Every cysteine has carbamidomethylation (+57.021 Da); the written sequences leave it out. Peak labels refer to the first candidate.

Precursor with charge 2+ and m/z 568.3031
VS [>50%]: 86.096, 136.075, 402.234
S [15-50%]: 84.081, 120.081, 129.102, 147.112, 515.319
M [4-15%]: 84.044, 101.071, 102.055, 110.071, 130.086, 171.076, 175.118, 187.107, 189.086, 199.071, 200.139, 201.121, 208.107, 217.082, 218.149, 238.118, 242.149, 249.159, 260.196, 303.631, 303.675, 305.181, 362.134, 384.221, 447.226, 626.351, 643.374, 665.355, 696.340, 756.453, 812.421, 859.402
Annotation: y1 +K = 147.112; y2 +A = 218.149; y3 +S = 305.181; y4 +P = 402.234; y5 +I = 515.319; y6 +Q = 643.374; y7 +L = 756.453; b2 +ES = 217.082; y1-H2O = 129.102; y1-NH3 = 130.086; y2-H2O = 200.139; y2-NH3 = 201.121; y4-H2O = 384.221; y5-H2O++ = 249.159; y6-NH3 = 626.351; b2-H2O = 199.071; b3-H2O = 362.134; a1 = 102.055; a2 = 189.086; LQ internal = 242.149; immonium E-H2O = 84.044; immonium K-NH3 = 84.081; immonium L/I = 86.096; immonium Q = 101.071; immonium Y = 136.075
Best hit: ESYLQIPSAK [99%]
Precursor mass error: -0.4 ppm; Share of listed intensity explained: 80%; Cleavages seen: 8 of 9; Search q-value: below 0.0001; Source protein: Slit homolog 2 protein (SLIT2, O94813); Residues: 1168-1177; Measured neutral mass: 1134.592 Da; Stretches of unproven order: E1-S2

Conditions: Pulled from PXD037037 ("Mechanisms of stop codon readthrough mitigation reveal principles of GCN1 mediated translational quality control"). The study's record names Caenorhabditis elegans and Homo sapiens. Digestion protease: trypsin. Acquisition: HCD on Q Exactive HF.